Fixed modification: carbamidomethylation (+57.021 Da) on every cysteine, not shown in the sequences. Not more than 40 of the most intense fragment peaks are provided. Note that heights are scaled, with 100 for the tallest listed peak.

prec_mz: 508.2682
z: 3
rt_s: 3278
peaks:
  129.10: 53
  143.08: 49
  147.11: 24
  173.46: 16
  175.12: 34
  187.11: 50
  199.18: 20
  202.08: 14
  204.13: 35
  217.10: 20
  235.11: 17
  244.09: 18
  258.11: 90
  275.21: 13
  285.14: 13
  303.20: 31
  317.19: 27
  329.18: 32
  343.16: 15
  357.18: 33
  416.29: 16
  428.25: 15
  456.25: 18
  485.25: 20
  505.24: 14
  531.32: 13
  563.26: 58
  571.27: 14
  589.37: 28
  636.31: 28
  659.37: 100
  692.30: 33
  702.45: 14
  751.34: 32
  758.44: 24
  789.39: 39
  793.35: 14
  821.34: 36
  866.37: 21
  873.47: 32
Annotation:
- b5, 563.26
- y1-H2O, 129.10
- b7, 821.34
- b6, 692.30
- y5, 589.37
- y1, 147.11
- a7, 793.35
- y6, 702.45
- y2, 275.21
Sequence: RGFSDEEISNLKK (99%)
Modifications: none; Molecular formula: C65H107N19O23; Matched intensity: 23%; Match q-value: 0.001; Observed mass: 1521.783 Da
Likely co-fragmented peptide: AADVGADLVGK [z=2] - b2 143.08, y2 204.13, b3 258.11, y3 303.20, b4 357.18, y4 416.29, y5 531.32, y7 659.37, y8 758.44, y9 873.47

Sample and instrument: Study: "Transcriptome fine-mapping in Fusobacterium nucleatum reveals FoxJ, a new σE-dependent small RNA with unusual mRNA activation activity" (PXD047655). The origin of the sample is Fusobacterium nucleatum subsp. nucleatum ATCC 23726. The sample was digested using trypsin. The fragmentation method was HCD, and the measurements were made on Orbitrap Fusion.